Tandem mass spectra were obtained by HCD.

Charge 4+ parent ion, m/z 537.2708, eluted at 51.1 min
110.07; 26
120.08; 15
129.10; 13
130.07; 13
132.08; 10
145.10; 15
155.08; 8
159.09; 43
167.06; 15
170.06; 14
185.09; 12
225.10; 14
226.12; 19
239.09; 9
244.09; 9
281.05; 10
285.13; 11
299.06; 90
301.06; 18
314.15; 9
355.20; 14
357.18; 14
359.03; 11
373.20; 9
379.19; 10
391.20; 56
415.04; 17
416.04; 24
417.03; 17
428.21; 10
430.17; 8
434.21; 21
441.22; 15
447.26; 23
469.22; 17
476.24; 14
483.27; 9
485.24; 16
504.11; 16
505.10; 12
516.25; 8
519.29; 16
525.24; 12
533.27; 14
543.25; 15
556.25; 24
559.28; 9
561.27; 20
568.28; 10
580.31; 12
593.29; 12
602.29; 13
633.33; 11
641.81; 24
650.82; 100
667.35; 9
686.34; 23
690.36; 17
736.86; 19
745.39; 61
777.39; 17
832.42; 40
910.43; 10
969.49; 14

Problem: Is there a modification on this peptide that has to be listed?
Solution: Negative.

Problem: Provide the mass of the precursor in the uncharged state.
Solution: Neutral mass: 2145.054 Da; formula: (m/z − 1.00728) × 4.

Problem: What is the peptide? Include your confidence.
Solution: WSSSLLTAPSFHSPEKPGAF, probability 0.99

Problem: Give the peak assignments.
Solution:
y4	391.20
y5	519.29
y7	745.39
y7 2+	373.20
y8	832.42
y9	969.49
y9 2+	485.24
y11 2+	602.29
y12 2+	650.82
y12 3+	434.21
y13 2+	686.34
y14 2+	736.86
b5	561.27
y9-H2O 2+	476.24
y11-H2O 2+	593.29
y12-H2O 2+	641.81
b4-H2O	430.17
b5-H2O	543.25
a5	533.27
PG internal	155.08
PS internal	185.09
HS internal	225.10
PGA internal	226.12
FH internal	285.13
PEK internal	355.20
TAPS internal	357.18
PSFH internal	469.22
PSFHS internal	556.25
PEKPGA internal	580.31
immonium H	110.07
immonium F	120.08
immonium W	159.09

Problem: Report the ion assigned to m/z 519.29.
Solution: The annotation at m/z 519.29 is y5, which stands for the last 5 residues (KPGAF), charge 1+.